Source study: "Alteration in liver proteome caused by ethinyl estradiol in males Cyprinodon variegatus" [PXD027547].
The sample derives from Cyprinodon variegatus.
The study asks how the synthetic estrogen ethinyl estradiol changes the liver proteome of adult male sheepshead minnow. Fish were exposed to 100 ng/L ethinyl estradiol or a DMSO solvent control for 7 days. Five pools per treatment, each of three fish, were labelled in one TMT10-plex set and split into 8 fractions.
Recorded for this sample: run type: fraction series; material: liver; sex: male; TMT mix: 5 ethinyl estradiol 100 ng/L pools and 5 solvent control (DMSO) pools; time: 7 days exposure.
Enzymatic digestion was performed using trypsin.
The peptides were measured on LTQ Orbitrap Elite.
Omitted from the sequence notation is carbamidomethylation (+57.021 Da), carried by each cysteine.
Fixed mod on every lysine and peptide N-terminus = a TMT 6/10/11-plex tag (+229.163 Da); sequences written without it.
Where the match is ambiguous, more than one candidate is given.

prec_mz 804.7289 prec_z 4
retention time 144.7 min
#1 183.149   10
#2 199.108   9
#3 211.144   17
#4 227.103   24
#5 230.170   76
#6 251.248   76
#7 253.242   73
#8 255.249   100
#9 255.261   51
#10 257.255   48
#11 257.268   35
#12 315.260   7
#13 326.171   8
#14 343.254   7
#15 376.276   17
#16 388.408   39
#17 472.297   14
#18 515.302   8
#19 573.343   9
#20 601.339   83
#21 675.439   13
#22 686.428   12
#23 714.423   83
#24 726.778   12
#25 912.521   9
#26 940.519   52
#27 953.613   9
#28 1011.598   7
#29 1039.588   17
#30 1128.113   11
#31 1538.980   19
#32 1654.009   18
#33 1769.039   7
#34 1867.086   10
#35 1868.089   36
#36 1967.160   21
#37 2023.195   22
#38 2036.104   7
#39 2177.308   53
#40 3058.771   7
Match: IEEIPEVPLVVDDKVEGYKK (firm)
Modifications: only the fixed ones
Chemical formula: C137[13C]16H251N27[15N]4O42
Precursor error: -0.3 ppm
Bond coverage: 13 of 19
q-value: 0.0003
Observed mass: 3214.886 Da
Peak labels: 230.170: tag ion; 315.260: a1; 326.171: int(PEV); 343.254: b1; 376.276: y1; 472.297: b2; 573.343: a3; 601.339: b3; 686.428: a4; 714.423: b4; 912.521: a6; 940.519: b6; 953.613: y4; 1039.588: b7; 1538.980: y7; 1654.009: y8; 1769.039: y9; 1868.089: y10; 1967.160: y11; 2177.308: y13